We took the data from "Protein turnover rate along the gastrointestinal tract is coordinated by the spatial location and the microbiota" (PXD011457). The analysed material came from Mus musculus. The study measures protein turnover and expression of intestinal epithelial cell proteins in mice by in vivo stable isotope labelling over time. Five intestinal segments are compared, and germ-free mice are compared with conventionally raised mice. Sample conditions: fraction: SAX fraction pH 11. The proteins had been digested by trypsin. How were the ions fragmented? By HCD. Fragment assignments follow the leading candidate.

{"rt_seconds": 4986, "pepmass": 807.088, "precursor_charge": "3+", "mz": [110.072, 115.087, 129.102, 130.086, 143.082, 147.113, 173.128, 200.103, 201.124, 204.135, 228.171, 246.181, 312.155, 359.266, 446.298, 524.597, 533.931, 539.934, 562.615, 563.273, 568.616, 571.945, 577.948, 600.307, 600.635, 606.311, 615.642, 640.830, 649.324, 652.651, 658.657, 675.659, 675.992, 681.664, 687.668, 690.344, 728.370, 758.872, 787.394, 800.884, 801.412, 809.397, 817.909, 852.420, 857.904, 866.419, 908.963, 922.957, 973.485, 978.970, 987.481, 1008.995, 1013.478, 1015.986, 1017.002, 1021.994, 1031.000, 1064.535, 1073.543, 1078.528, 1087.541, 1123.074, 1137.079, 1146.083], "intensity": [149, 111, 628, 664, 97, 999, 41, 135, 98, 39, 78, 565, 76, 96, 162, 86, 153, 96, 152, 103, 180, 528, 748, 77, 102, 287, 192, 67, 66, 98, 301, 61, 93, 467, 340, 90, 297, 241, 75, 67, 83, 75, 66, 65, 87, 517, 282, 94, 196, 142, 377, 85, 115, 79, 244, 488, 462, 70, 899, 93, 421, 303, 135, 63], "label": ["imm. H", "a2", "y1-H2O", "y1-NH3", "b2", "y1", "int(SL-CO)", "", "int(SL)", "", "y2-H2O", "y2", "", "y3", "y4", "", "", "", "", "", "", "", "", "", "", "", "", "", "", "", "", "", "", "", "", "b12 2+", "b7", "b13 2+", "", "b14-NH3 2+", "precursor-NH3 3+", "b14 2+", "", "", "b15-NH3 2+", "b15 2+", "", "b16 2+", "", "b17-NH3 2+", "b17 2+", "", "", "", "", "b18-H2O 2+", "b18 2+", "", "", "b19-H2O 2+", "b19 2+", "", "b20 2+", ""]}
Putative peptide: AASNLRDNYRFAHTNIESLVK [near certain]
Molecular formula: C105H167N33O33
Theoretical neutral mass: 2418.2404 Da
Share of listed intensity explained: 51%
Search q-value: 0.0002
Protein match: Protein disulfide-isomerase A3 (Pdia3, P27773)
Residues: 174-194
Observed mass: 2418.242 Da